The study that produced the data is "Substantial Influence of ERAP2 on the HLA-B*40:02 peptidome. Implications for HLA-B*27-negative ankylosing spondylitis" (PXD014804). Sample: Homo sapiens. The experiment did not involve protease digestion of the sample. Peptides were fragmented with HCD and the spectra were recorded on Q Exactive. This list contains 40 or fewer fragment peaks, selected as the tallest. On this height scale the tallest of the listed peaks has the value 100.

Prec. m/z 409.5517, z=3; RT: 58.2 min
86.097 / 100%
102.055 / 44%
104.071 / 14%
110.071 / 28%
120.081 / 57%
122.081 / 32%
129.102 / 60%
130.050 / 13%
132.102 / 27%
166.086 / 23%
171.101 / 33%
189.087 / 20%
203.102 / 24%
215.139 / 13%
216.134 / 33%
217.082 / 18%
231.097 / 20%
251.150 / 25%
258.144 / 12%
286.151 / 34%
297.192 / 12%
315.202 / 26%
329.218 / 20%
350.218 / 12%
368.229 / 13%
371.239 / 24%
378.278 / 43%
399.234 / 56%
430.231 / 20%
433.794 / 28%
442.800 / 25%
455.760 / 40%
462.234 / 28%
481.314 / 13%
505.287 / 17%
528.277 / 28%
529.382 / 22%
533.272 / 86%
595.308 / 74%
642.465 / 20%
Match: KEFGAVSKVDF
Confidence: very high
Modified residues: none
Calculated mass: 1225.6343 Da
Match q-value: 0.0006
Species: Homo sapiens
Measured neutral mass: 1225.633 Da
Order taken from the database: K1-E2, F3-G4, S7-D10
Peak labels: imm(E) 102.055, imm(F) 120.081, y1 166.086, b2 258.144, internal VSK-H2O 297.192, internal VSK 315.202, internal SKVD 430.231, b4 462.234, b5 533.272, y5 595.308
Likely also present: RELESQLHVL (3+, m/z 408.56): y1 132.102, b2 286.151, y3 368.229, b3 399.234, y4 481.314, b4 528.277